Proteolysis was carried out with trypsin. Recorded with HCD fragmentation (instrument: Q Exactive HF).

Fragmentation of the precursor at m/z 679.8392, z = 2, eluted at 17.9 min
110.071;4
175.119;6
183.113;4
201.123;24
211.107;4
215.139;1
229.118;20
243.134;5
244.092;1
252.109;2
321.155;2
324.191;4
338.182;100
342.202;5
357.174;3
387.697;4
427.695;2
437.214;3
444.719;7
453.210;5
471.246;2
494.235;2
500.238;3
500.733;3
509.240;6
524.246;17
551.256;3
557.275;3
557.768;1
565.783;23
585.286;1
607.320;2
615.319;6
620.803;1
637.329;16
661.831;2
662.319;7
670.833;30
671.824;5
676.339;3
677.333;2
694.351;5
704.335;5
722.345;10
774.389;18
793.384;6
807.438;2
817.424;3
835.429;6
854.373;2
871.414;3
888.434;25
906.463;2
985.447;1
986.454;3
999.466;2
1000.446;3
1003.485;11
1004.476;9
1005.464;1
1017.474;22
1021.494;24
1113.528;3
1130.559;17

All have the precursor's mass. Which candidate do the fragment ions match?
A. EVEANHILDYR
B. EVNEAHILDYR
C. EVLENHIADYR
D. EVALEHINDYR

C
For the b and y ions, the match counts are 10 for A, 10 for B, 22 for C and 9 for D.

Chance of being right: 99%
What each peak is: y2 (338.182), prec-H2O++ (670.833), y7 (888.434), a2 (201.123), b9 (1021.494), y9++ (565.783), y8 (1017.474), b2 (229.118), y6 (774.389), y9 (1130.559), y4 (524.246), y5 (637.329), b9-H2O (1003.485), b6 (722.345), b9-NH3 (1004.476), y7++ (444.719), b7 (835.429), y1 (175.119), y10++ (615.319), y8++ (509.240), b6-H2O (704.335), b3 (342.202), internal LE (243.134), y3 (453.210), a6 (694.351), b2-H2O (211.107), b3-H2O (324.191), imm(H) (110.071), y6++ (387.697), y9-NH3++ (557.275), internal HIAD (437.214), b7-H2O (817.424), y8-H2O++ (500.238), internal LEN (357.174), y9-NH3 (1113.528), y8-NH3 (1000.446), y2-NH3 (321.155), b4 (471.246), y8-H2O (999.466), b8 (906.463), internal LENH (494.235), a7 (807.438), internal NH (252.109), b5 (585.286), internal EN (244.092), internal LE-CO (215.139)